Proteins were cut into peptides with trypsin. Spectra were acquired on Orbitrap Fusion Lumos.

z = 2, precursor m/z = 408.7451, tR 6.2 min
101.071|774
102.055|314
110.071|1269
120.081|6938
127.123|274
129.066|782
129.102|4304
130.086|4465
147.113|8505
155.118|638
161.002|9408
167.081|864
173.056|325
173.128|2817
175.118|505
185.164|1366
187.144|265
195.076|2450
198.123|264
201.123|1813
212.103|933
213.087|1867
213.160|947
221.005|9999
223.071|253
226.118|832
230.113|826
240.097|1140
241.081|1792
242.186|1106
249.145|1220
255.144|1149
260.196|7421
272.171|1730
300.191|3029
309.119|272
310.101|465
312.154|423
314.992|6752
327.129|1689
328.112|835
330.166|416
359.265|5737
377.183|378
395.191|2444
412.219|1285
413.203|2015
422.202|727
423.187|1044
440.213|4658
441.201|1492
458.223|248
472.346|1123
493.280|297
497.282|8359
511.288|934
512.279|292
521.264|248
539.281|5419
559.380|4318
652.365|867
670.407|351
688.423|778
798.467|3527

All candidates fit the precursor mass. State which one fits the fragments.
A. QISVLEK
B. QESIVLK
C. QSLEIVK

QESIVLK, option B.

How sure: confident
Assigned peaks: {"147.113": "y1", "260.196": "y2", "359.265": "y3", "539.281": "b5-H2O", "440.213": "b4-H2O", "130.086": "y1-NH3", "559.380": "y5", "129.102": "y1-H2O", "300.191": "int(SIV)", "241.081": "b2-NH3", "327.129": "b3-H2O", "441.201": "b4-NH3", "240.097": "b2-H2O", "472.346": "y4", "242.186": "y2-H2O", "652.365": "b6-H2O", "328.112": "b3-NH3", "230.113": "a2", "688.423": "y6", "101.071": "a1", "312.154": "int(ESI-H2O)", "330.166": "int(ESI)", "670.407": "y6-H2O", "102.055": "imm(E)", "458.223": "b4"}